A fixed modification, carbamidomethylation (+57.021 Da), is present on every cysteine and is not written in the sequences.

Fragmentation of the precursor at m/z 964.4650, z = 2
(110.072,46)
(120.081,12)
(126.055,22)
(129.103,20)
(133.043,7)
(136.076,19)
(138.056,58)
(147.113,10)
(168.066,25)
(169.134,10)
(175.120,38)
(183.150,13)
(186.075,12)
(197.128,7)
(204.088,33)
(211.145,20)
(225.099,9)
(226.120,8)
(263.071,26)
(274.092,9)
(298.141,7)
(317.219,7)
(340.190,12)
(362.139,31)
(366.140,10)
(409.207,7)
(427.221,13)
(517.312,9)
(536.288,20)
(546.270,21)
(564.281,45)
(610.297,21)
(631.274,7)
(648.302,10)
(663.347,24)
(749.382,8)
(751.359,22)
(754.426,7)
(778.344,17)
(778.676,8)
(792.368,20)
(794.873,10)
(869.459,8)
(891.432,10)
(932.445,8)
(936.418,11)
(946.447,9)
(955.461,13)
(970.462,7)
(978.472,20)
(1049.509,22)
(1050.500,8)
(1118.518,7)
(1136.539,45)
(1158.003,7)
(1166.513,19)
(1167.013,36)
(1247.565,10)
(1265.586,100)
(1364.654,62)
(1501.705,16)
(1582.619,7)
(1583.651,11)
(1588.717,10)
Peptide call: [+26.0157]-LAESHVESASNMEQLTR
Est. probability: 0.90
Other possibilities: -
Mods: an acetaldehyde adduct on the N-terminus
Calculated monoisotopic mass: 1926.9105 Da
Cleavages seen: 11 of 16
Measured neutral mass: 1926.915 Da
Peaks accounted for: 175.120: y1+, 517.312: y4+, 891.432: y7+, 978.472: y8+, 1049.509: y9+, 1136.539: y10+, 1265.586: y11+, 1364.654: y12+, 1501.705: y13+, 751.359: y13++, 794.873: y14++, 211.145: b2+, 340.190: b3+, 427.221: b4+, 564.281: b5+, 663.347: b6+, 1118.518: y10-H2O+, 1247.565: y11-H2O+, 409.207: b4-H2O+, 546.270: b5-H2O+, 932.445: b9-H2O+, 183.150: a2+, 536.288: a5+, 955.461: prec-H2O++, 225.099: SH internal, 110.072: imm. H

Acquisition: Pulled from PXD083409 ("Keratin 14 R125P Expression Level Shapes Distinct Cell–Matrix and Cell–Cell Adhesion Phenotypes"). Sample organism: Homo sapiens. Experimental condition: material: integrin adhesion complexes from keratinocytes; time: 72 h culture; extract: DTBP-crosslinked integrin adhesion complex isolation, in-gel trypsin digestion. Proteolysis: trypsin. What were the spectra measured on? Q Exactive HF.